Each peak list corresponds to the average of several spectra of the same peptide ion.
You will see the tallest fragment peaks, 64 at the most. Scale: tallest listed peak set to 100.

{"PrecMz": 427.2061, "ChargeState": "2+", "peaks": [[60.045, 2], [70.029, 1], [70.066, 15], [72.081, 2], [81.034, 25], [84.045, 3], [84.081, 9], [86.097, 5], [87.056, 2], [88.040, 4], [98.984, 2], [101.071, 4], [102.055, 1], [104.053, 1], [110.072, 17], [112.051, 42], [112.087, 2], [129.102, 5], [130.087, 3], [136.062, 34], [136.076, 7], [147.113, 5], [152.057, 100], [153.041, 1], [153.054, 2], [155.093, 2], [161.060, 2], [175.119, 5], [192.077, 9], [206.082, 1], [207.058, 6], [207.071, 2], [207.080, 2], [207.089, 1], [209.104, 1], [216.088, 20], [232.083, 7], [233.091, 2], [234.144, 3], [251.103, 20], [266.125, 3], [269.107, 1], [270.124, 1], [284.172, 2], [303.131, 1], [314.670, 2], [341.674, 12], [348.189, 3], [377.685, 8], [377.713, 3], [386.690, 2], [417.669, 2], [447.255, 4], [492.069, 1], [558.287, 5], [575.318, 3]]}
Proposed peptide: DYQVNSK
P(correct): 90%
PTMs: none
Monoisotopic mass: 852.3977 Da
Explained intensity: 20%
Peak labels:
147.113: y(1)
234.144: y(2)
348.189: y(3)
447.255: y(4)
575.318: y(5)
129.102: y(1)-H2O
130.087: y(1)-NH3
558.287: y(5)-NH3
88.040: a(1)
251.103: a(2)
60.045: immonium S
72.081: immonium V
84.045: immonium Q-NH3
84.081: immonium K-NH3
87.056: immonium N
101.071: immonium Q
136.076: immonium Y

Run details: organism=Escherichia coli. Fragmentation | HCD.